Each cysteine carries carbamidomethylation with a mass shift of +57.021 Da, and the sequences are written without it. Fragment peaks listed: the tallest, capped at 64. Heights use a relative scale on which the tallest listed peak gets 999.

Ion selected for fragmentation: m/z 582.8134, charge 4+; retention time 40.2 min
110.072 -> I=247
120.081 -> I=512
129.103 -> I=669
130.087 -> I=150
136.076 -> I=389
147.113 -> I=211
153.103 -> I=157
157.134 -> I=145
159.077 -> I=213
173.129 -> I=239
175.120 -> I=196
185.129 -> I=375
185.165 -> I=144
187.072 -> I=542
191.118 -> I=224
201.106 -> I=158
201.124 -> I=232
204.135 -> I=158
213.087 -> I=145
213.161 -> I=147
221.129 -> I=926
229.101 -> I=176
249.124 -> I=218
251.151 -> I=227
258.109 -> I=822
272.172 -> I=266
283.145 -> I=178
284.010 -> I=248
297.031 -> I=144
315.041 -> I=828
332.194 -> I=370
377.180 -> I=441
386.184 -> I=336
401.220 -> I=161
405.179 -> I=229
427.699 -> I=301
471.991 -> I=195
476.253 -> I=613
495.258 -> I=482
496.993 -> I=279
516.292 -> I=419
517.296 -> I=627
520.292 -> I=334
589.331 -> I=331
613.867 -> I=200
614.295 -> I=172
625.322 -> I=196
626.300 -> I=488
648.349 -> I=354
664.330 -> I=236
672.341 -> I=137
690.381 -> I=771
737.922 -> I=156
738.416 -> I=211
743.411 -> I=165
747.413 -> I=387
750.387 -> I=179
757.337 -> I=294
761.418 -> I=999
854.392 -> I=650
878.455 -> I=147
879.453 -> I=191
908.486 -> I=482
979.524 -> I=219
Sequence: TFHLDKYKTIKVPMMYGAGK
Match confidence: 99%
Formula: C108H170N26O27S2
Calculated monoisotopic mass: 2327.2170 Da
Precursor error: +3.2 ppm
Intensity explained: 36%
Organism: Homo sapiens
Residues the ladder does not order: T1-F2, L4-D5, K6-K8, T9-V12, G17-A18
Labelled peaks:
110.072 H immonium
120.081 F immonium
129.103 y1-H2O
130.087 y1-NH3
136.076 Y immonium
147.113 y1
204.135 y2
221.129 a2
249.124 b2
332.194 y4
386.184 b3
427.699 y8++
495.258 y5
614.295 b5
626.300 y6
648.349 y12++
737.922 b12++
757.337 y7
854.392 y8
908.486 b15-H2O++

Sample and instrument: The sample under study is from Homo sapiens. Dissociation method: HCD.